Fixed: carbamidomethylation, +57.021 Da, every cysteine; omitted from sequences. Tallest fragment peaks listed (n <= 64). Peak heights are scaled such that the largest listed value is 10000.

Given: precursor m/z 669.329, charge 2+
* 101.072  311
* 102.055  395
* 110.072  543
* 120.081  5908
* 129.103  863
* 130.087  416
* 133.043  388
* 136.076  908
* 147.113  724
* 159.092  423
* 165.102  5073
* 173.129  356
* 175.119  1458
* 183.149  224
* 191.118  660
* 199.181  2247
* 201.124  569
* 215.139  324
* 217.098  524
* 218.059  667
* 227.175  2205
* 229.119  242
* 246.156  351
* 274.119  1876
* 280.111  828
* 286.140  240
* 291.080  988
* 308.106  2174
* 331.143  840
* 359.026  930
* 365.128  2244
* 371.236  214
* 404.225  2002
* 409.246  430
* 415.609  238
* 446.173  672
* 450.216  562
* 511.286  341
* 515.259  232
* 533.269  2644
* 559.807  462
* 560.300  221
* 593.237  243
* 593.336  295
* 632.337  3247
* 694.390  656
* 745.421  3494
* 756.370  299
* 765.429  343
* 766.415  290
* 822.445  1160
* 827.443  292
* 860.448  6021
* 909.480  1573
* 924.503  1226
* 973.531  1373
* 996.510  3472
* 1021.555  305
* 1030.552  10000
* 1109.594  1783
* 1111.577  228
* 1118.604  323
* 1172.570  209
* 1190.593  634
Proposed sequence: FCGLDLVEGTAR
ID confidence: confident
Mods: only the fixed ones
Molecular formula: C57H92N16O19S
Matched intensity: 58%
Cleavages seen: 10 of 11
Protein match: T-complex protein 1 subunit alpha (Tb11.01.8510, Q381B0)
Protein positions: 447-458
Measured neutral mass: 1336.643 Da
Fragment matches:
102.055 → imm. E
120.081 → imm. F
133.043 → imm. C(cam)
175.119 → y1+
201.124 → int(LD-CO)
218.059 → int(CG)
229.119 → int(LD)
246.156 → y2+
280.111 → a2+
286.140 → int(GLD)
308.106 → b2+
331.143 → int(CGL)
365.128 → b3+
404.225 → y4+
446.173 → int(CGLD)
515.259 → y5-H2O+
533.269 → y5+
593.237 → b5+
632.337 → y6+
745.421 → y7+
860.448 → y8+
973.531 → y9+
1030.552 → y10+
1172.570 → y11-H2O+
1190.593 → y11+

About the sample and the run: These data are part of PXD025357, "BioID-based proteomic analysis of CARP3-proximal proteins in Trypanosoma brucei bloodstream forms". Organism(s): Trypanosoma brucei. The sample: material: cells; time: bloodstream form. The enzyme used for digestion was trypsin. Instrument for these spectra: Q Exactive. Peaks come from MaxQuant's processed lists, in which most multiply charged fragments are given as 1+.